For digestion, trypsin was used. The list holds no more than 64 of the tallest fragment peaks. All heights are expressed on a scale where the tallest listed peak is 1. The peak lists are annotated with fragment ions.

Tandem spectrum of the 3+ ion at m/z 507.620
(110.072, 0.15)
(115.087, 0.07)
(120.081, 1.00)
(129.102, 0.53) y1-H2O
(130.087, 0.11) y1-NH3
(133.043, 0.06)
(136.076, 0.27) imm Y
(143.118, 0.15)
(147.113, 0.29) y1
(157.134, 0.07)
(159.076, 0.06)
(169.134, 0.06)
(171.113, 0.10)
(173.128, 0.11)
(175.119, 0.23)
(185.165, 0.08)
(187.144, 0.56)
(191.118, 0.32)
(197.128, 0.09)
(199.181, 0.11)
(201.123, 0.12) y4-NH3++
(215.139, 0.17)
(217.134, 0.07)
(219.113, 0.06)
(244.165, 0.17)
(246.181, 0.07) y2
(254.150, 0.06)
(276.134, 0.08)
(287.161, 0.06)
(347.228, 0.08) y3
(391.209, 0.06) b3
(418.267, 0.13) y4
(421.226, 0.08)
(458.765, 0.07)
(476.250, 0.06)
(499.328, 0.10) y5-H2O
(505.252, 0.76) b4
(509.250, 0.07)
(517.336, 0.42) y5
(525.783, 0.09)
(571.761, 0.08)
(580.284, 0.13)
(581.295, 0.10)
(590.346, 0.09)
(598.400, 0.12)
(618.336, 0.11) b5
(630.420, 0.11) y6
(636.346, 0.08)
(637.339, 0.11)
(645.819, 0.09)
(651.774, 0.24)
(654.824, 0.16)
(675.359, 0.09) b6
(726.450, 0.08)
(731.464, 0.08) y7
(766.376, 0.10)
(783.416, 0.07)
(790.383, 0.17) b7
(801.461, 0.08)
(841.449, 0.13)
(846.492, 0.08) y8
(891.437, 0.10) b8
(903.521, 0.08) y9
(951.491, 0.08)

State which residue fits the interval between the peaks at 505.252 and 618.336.
Gap 113.084: leucine or isoleucine (L/I), residue mass 113.084.

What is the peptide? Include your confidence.
1. RYANIGDTIVATVK [99%]

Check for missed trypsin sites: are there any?
1 left uncut: after R1.

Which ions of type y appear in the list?
y1, y2, y3, y4, y5, y6, y7, y8 and y9.

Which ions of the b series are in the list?
b3, b4, b5, b6, b7 and b8.

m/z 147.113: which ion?
m/z 147.113 corresponds to y1, i.e. the last residue (K), charge 1+.